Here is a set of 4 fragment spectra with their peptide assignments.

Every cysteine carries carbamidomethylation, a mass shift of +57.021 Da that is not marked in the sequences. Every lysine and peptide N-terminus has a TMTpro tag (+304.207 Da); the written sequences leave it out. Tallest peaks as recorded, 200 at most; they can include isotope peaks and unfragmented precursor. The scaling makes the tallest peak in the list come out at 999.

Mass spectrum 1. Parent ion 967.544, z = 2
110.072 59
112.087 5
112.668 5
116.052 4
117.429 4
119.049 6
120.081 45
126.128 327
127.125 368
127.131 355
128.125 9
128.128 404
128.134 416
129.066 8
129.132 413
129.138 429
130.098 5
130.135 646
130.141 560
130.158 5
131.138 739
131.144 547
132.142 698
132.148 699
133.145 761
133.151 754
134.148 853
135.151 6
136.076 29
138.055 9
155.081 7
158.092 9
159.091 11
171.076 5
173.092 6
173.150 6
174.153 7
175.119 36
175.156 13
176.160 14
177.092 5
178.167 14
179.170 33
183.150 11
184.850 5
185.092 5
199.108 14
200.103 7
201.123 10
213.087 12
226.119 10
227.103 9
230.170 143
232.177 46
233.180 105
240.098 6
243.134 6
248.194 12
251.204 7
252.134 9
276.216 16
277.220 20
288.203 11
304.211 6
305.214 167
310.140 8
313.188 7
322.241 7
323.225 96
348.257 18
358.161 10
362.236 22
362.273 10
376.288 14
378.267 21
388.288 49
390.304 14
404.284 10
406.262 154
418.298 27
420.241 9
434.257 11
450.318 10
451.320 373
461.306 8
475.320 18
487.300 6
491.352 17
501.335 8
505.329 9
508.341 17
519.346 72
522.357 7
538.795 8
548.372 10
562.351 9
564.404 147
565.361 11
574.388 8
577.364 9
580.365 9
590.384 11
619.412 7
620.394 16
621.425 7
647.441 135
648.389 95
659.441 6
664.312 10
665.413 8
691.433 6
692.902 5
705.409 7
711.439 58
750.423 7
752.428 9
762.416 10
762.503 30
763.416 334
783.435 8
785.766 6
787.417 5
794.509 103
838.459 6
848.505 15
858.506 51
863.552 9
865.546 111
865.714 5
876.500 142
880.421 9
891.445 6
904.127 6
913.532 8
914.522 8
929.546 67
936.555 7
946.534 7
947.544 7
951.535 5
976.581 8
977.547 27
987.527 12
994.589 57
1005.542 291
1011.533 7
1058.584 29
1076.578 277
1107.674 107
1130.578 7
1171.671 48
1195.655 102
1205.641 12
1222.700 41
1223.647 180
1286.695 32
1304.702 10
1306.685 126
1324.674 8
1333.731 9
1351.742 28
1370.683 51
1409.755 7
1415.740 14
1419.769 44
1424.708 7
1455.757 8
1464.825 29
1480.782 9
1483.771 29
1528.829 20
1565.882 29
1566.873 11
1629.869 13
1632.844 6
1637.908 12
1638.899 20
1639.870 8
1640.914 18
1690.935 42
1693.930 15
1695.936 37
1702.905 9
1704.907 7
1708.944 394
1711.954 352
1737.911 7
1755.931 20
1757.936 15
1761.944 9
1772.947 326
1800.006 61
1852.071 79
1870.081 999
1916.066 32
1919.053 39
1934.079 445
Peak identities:
y1: 451.320
y2: 564.404
y3: 711.439
y4: 858.506
y5: 929.546
y6: 1058.584
y7: 1171.671
y8: 1286.695
y9: 1415.740
y10: 1528.829
b1: 406.262
b2: 519.346
b3: 648.389
b4: 763.416
b5: 876.500
b6: 1005.542
b7: 1076.578
b8: 1223.647
b9: 1370.683
b10: 1483.771
y3-CH4SO: 647.441
y4-CH4SO: 794.509
y5-CH4SO: 865.546
y6-CH4SO: 994.589
y7-CH4SO: 1107.674
y8-CH4SO: 1222.700
y9-CH4SO: 1351.742
y10-CH4SO: 1464.825
b2-H2O: 501.335
b6-H2O: 987.527
b8-H2O: 1205.641
b9-CH4SO: 1306.685
b10-CH4SO: 1419.769
a1: 378.267
a2: 491.352
a3: 620.394
a5: 848.505
a6: 977.547
a8: 1195.655
prec: 1934.079
int. LED: 358.161
immonium F: 120.081
intact tag: 305.214
tag reporter: 126.128
tag reporter: 127.125
tag reporter: 127.131
tag reporter: 128.125
tag reporter: 128.128
tag reporter: 128.134
tag reporter: 129.132
tag reporter: 129.138
tag reporter: 130.135
tag reporter: 130.141
tag reporter: 131.138
tag reporter: 131.144
tag reporter: 132.142
tag reporter: 132.148
tag reporter: 133.145
tag reporter: 133.151
tag reporter: 134.148
tag reporter: 135.151
What it could be:
1. TLEDLEAFM[Oxidation]LK, confident, 99%

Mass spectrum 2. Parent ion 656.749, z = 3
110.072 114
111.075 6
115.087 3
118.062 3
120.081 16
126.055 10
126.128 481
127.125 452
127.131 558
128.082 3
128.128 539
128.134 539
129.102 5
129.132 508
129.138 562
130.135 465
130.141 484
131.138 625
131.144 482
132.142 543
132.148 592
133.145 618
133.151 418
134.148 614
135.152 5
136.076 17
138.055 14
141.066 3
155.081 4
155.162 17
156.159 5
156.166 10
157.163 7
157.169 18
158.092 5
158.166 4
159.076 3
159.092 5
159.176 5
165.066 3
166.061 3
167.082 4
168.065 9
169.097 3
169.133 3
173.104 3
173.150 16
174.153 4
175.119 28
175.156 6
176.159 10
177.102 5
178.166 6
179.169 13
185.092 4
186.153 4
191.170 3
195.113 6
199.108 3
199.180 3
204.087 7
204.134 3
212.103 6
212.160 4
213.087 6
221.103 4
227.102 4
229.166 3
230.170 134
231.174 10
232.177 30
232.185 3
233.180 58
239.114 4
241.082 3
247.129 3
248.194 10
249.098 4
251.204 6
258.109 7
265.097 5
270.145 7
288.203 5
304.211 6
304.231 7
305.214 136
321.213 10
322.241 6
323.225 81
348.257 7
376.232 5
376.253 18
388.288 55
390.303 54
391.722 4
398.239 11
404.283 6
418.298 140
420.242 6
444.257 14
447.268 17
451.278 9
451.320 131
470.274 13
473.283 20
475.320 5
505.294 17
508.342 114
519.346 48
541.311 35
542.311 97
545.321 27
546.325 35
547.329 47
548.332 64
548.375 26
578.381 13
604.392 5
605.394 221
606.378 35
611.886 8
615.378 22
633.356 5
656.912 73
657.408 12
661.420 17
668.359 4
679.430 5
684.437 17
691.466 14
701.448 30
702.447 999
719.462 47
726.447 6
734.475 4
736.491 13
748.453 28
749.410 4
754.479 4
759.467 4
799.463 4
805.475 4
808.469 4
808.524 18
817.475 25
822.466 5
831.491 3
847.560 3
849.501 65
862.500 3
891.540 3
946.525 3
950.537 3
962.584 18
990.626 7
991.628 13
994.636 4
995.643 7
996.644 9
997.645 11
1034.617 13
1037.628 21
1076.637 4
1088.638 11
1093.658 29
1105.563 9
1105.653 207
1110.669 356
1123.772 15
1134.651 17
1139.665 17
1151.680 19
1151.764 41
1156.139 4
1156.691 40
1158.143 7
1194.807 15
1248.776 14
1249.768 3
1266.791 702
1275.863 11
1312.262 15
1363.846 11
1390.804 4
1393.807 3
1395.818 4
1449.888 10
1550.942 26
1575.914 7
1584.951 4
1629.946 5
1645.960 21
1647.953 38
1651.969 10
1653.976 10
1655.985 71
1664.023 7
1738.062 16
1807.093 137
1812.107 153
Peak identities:
y1: 451.320
y2: 508.342
y3: 605.394
y4: 702.447
y5: 817.475
y8: 1449.888
y9: 1550.942
b1: 418.298
b2: 519.346
b3: 606.378
b4: 719.462
b5: 1151.764
b6: 1266.791
b7: 1363.846
b9(2+): 759.467
y4-H2O: 684.437
y5-H2O: 799.463
b4-H2O: 701.448
b6-H2O: 1248.776
a1: 390.303
a3: 578.381
a4: 691.466
a5: 1123.772
int. PG: 155.081
int. DP-CO: 185.092
int. PP: 195.113
int. DP: 213.087
int. KD: 548.332
int. LKD: 661.420
int. TSLK: 734.475
int. SLKD: 748.453
intact tag: 305.214
tag reporter: 126.128
tag reporter: 127.125
tag reporter: 127.131
tag reporter: 128.128
tag reporter: 128.134
tag reporter: 129.132
tag reporter: 129.138
tag reporter: 130.135
tag reporter: 130.141
tag reporter: 131.138
tag reporter: 131.144
tag reporter: 132.142
tag reporter: 132.148
tag reporter: 133.145
tag reporter: 133.151
tag reporter: 134.148
tag reporter: 135.152
What it could be:
1. ITSLKDPPGK, confident, 99%

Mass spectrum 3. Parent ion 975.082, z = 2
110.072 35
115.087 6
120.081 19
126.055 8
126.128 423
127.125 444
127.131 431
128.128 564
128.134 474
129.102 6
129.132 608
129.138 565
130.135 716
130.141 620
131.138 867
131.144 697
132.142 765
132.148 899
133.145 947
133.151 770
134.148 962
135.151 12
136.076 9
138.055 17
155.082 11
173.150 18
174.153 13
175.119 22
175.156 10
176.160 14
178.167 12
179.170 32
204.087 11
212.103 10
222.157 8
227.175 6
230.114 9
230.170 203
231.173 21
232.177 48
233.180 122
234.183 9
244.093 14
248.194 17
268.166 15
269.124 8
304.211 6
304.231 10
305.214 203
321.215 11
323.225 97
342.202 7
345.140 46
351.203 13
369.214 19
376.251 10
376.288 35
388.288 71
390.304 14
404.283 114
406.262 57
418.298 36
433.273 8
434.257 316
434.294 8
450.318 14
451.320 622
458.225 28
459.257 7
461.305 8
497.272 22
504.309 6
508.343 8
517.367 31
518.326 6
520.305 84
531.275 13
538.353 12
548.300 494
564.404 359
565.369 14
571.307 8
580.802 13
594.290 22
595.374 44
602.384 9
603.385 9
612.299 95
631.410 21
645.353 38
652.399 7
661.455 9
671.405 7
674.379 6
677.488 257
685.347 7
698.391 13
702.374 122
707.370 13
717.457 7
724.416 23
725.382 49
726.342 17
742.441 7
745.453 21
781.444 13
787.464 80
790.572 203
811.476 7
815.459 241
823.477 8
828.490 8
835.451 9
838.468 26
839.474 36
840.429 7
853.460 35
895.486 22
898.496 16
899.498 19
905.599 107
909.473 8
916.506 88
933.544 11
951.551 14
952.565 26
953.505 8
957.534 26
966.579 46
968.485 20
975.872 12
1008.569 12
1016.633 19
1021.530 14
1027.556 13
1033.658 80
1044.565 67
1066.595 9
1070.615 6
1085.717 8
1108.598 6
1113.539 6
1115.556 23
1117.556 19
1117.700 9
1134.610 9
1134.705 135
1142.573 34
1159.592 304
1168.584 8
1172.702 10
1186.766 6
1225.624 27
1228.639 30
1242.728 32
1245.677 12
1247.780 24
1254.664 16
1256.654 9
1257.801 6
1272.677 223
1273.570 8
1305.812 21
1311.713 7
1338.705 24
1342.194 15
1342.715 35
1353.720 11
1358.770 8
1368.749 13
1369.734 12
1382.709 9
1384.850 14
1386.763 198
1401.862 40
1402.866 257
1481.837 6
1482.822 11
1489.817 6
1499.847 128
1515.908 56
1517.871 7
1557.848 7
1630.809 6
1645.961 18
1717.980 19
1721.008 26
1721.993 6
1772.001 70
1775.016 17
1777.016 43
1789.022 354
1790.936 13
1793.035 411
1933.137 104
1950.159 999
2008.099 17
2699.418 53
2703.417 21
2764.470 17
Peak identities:
y1: 451.320
y2: 564.404
y3: 677.488
y4: 790.572
y5: 905.599
y6: 1033.658
y7: 1134.705
y8: 1247.780
y10: 1401.862
y11: 1515.908
b1: 434.257
b2: 548.300
b3: 645.353
b4: 702.374
b5: 815.459
b6: 916.506
b7: 1044.565
b8: 1159.592
b9: 1272.677
y1-NH3: 434.294
y6-NH3: 1016.633
b2-NH3: 531.275
b4-NH3: 685.347
b6-H2O: 898.496
b8-NH3: 1142.573
b9-H2O: 1254.664
a1: 406.262
a2: 520.305
a4: 674.379
a5: 787.464
int. PG: 155.082
int. NP: 212.103
int. II: 227.175
int. TQ: 230.114
int. QD: 244.093
int. PGL: 268.166
int. NPG: 269.124
int. DII: 342.202
int. TQD: 345.140
int. PGLT: 369.214
int. LTQD: 458.225
int. PGLTQ: 497.272
int. PGLTQD: 612.299
intact tag: 305.214
tag reporter: 126.128
tag reporter: 127.125
tag reporter: 127.131
tag reporter: 128.128
tag reporter: 128.134
tag reporter: 129.132
tag reporter: 129.138
tag reporter: 130.135
tag reporter: 130.141
tag reporter: 131.138
tag reporter: 131.144
tag reporter: 132.142
tag reporter: 132.148
tag reporter: 133.145
tag reporter: 133.151
tag reporter: 134.148
tag reporter: 135.151
b6-H2O M+1: 899.498
What it could be:
1. ENPGLTQDIIIK, confident, 99%

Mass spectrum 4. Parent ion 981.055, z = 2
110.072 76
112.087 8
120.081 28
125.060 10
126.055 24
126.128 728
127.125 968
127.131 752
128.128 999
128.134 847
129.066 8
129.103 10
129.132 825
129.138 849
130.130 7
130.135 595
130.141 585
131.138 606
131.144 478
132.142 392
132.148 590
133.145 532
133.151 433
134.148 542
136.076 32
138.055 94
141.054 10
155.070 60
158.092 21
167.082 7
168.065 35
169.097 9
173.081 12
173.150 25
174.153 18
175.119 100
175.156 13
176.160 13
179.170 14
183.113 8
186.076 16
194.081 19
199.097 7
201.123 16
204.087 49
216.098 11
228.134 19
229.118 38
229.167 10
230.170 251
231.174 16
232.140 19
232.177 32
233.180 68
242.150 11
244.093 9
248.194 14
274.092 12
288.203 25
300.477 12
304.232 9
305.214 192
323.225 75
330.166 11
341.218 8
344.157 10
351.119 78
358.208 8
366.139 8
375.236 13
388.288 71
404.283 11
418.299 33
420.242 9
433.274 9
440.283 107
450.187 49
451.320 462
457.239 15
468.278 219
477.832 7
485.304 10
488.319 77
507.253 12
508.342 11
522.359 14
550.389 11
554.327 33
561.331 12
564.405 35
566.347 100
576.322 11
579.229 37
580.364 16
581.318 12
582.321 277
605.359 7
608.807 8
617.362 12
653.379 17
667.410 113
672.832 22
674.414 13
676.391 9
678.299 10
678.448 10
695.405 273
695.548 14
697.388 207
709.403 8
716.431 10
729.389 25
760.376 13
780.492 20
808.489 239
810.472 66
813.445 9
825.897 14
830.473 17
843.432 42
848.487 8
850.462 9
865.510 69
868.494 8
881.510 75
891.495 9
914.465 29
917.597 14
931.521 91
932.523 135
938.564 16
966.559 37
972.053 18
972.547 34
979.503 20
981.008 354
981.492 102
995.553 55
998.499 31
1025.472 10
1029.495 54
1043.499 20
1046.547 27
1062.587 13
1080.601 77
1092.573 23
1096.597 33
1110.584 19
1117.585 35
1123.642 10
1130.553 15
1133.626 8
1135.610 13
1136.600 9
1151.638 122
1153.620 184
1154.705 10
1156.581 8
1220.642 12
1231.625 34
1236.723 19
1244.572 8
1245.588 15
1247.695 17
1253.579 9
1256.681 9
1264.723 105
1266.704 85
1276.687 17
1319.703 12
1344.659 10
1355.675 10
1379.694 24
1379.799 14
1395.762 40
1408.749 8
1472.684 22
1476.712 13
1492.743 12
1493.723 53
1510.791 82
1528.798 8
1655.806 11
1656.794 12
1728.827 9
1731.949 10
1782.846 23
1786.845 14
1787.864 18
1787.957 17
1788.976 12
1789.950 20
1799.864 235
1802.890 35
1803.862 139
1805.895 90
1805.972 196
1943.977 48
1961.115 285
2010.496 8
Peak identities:
y1: 451.320
y2: 566.347
y3: 697.388
y4: 810.472
y5: 881.510
y6: 995.553
y7: 1096.597
y8: 1153.620
y9: 1266.704
y10: 1379.799
b1: 468.278
b2: 582.321
b3: 695.405
b4: 808.489
b5: 865.510
b6: 966.559
b7: 1080.601
b8: 1151.638
b9: 1264.723
b10: 1395.762
b11: 1510.791
y8-H2O: 1135.610
y8-NH3: 1136.600
b5-NH3: 848.487
b7-H2O: 1062.587
b8-H2O: 1133.626
b9-NH3: 1247.695
a1: 440.283
a2: 554.327
a3: 667.410
a4: 780.492
a6: 938.564
a8: 1123.642
a9: 1236.723
prec-H2O(2+): 972.053
prec-NH3(2+): 972.547
prec: 1961.115
int. TN: 216.098
int. NI: 228.134
int. NIL: 341.218
int. GTNA: 344.157
immonium Y: 136.076
intact tag: 305.214
tag reporter: 126.128
tag reporter: 127.125
tag reporter: 127.131
tag reporter: 128.128
tag reporter: 128.134
tag reporter: 129.132
tag reporter: 129.138
tag reporter: 130.130
tag reporter: 130.135
tag reporter: 130.141
tag reporter: 131.138
tag reporter: 131.144
tag reporter: 132.142
tag reporter: 132.148
tag reporter: 133.145
tag reporter: 133.151
tag reporter: 134.148
What it could be:
1. YNILGTNAIMDK, confident, 99%

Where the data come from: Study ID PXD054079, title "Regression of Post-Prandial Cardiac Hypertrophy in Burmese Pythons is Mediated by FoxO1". The biological source of the sample is Python bivittatus. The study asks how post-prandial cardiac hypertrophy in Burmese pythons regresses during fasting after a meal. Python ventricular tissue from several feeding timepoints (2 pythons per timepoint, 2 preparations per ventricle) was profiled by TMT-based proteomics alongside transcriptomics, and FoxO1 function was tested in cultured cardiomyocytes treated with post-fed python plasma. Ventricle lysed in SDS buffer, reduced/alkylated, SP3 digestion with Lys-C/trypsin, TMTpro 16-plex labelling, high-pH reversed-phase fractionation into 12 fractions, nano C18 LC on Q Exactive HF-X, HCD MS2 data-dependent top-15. Digestion: trypsin. The instrument in this experiment was Q Exactive HF-X. These are deconvoluted peaks, so an ion of higher charge, the precursor included, can appear at its 1+ m/z.